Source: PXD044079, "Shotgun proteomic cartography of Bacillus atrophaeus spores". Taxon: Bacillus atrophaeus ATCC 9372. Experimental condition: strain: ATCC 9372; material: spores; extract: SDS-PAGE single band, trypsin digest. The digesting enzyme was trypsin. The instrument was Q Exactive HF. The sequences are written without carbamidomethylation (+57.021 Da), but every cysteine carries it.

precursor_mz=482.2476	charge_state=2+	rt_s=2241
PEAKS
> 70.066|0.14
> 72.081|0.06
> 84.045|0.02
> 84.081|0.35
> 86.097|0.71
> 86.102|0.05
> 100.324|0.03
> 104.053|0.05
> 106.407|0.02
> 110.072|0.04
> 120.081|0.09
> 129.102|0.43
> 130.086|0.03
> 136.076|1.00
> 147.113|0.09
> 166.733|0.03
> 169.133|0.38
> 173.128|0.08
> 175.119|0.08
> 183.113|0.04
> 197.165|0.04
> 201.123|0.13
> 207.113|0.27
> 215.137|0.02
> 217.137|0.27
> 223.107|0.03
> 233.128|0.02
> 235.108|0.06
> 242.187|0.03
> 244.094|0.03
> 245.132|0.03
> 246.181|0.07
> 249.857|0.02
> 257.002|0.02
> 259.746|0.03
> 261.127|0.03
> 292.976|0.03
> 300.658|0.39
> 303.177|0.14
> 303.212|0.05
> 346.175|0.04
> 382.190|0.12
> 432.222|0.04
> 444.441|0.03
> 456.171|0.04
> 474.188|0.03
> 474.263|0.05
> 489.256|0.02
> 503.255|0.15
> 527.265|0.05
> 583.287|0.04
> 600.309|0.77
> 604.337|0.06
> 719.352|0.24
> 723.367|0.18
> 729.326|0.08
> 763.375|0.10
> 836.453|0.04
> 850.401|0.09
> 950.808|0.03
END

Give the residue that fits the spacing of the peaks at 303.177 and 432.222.
The gap is 129.045, which matches glutamate (E), residue mass 129.043.

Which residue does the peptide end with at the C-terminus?
R, that is, arginine.

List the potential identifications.
LSYPAEQR
Chance of being right: 99%

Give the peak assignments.
| m/z | ion |
|---|---|
| 70.066 | imm. P |
| 84.045 | imm. E-H2O |
| 86.097 | imm. L/I |
| 136.076 | imm. Y |
| 173.128 | a2 |
| 175.119 | y1 |
| 183.113 | b2-H2O |
| 201.123 | b2 |
| 300.658 | y5^2 |
| 303.177 | y2 |
| 346.175 | b3-H2O |
| 382.190 | y6^2 |
| 432.222 | y3 |
| 503.255 | y4 |
| 583.287 | y5-NH3 |
| 600.309 | y5 |
| 763.375 | y6 |
| 850.401 | y7 |

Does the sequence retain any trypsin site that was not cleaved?
There are none.

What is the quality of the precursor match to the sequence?
Using the theoretical m/z of 482.2483, one obtains an error of -1.6 ppm.

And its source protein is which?
Adenosylmethionine-8-amino-7-oxononanoate aminotransferase (bioA, A0ABM5M0F2), residues 385 to 392.